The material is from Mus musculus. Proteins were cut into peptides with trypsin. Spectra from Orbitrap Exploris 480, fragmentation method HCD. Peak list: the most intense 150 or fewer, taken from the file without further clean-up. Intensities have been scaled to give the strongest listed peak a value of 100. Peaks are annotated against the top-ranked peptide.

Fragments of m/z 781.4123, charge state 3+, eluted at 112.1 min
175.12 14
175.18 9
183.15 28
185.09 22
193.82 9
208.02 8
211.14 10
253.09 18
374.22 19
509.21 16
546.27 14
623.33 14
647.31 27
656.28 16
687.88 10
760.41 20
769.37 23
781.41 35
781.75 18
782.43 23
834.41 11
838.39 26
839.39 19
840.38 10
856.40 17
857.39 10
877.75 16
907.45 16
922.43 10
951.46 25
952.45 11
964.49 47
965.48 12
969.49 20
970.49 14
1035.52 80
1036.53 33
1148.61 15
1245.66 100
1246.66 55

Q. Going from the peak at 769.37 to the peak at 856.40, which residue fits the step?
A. The interval measures 87.03 and matches serine (S), residue mass 87.03.

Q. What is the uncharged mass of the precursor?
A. It comes to 2341.215 Da, via (m/z − 1.00728) × 3.

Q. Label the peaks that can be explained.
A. 175.12 = y(1), 374.22 = y(3), 546.27 = y(5), 647.31 = y(6), 760.41 = y(7), 907.45 = y(8), 964.49 = y(9), 1035.52 = y(10), 1148.61 = y(11), 1245.66 = y(12), 623.33 = y(12)²⁺, 253.09 = b(2), 509.21 = b(4), 656.28 = b(5), 769.37 = b(6), 856.40 = b(7), 969.49 = b(8), 838.39 = b(7)-H2O, 951.46 = b(8)-H2O, 952.45 = b(8)-NH3, 781.41 = precursor³⁺, 183.15 = int(PI-CO), 211.14 = int(PI), 781.75 = precursor³⁺ iso1, 839.39 = b(7)-H2O iso1, 840.38 = b(7)-H2O iso2, 857.39 = b(7) iso1, 965.48 = y(9) iso1, 970.49 = b(8) iso1, 1036.53 = y(10) iso1, 1246.66 = y(12) iso1

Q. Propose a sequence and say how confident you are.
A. {"HDQQFLSLKPIAGFITGDQAR": "very high"}

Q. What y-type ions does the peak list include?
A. y1, y3, y5, y6, y7, y8, y9, y10, y11 and y12.

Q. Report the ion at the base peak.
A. m/z 1245.66, ion y(12), the last 12 residues (PIAGFITGDQAR), charge 1+.